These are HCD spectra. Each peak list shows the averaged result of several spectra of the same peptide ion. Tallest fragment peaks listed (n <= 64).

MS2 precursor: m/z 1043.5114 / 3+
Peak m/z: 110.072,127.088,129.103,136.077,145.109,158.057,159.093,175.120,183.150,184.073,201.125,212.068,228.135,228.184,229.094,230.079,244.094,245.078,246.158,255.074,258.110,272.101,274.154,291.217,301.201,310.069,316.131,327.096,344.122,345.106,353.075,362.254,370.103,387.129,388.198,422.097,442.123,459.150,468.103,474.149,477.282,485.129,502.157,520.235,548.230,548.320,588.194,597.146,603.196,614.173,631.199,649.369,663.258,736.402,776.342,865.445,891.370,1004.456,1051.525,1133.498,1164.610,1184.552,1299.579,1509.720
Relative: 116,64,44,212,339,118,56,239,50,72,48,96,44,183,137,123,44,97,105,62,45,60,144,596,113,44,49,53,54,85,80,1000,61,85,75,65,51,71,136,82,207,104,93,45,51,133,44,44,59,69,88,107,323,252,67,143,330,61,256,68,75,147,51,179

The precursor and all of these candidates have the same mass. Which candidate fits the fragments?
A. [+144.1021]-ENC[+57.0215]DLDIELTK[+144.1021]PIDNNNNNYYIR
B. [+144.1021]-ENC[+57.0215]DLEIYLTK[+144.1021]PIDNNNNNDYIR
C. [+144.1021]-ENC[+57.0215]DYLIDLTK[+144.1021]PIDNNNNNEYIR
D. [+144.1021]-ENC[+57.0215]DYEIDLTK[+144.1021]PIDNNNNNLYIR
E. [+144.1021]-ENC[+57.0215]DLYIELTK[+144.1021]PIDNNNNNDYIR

Best fit: A
The b and y ion matches total 12 for A, 6 for B, 5 for C, 5 for D and 6 for E.

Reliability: 0.99
Peaks accounted for: 175.120 [y1] | 1184.552 [y9] | 1299.579 [y10] | 1509.720 [y12] | 274.154 [b1] | 388.198 [b2] | 548.230 [b3] | 663.258 [b4] | 776.342 [b5] | 891.370 [b6] | 1004.456 [b7] | 1133.498 [b8] | 246.158 [a1] | 520.235 [a3] | 344.122 [internal DNN] | 136.077 [imm Y] | 145.109 [tag ion]